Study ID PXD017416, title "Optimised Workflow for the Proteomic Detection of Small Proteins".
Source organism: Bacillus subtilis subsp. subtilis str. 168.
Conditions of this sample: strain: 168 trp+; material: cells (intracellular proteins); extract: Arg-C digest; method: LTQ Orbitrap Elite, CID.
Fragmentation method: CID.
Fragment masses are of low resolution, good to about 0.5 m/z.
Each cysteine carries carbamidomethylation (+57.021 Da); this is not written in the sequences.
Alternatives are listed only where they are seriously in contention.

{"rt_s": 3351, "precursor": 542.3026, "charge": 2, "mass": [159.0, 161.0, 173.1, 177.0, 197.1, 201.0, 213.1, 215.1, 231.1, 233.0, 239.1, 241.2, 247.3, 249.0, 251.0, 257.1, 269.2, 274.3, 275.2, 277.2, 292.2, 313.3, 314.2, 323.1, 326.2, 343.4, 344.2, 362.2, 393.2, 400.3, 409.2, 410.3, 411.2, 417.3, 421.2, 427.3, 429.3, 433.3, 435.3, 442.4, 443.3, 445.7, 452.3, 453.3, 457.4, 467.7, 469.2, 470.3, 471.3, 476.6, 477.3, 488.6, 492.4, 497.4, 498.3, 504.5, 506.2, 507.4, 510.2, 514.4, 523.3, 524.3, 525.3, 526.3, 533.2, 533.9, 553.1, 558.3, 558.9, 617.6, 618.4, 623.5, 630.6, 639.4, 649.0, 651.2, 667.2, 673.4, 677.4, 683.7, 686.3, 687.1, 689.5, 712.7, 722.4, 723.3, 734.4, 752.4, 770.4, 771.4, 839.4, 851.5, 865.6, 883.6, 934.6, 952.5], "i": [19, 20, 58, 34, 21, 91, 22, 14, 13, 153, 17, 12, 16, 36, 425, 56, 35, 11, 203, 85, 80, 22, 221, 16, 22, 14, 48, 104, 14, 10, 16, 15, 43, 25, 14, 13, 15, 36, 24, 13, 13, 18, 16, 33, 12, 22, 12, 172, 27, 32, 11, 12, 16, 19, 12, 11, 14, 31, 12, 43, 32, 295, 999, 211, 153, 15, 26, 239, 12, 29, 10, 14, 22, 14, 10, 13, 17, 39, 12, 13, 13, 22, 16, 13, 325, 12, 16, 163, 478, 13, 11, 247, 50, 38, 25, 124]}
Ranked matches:
1) SLLPDPVETL: 99%
Mods: none | Molecular formula: C49H82N10O17 | Calculated monoisotopic mass: 1082.5859 Da | Share of listed intensity explained: 44% | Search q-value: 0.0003 | Measured neutral mass: 1082.591 Da | Order not shown by the fragments: S1-L2, P6-V7
Annotation: 173.1 a2, 201.0 b2, 233.0 y2, 314.2 b3, 344.2 y3-H2O, 362.2 y3, 411.2 b4, 526.3 b5, 533.2 p-H2O 2+, 558.3 y5, 673.4 y6, 722.4 b7, 723.3 b7 iso1, 752.4 y7-H2O, 770.4 y7, 771.4 y7 iso1, 851.5 b8, 865.6 y8-H2O, 883.6 y8, 934.6 b9-H2O, 952.5 b9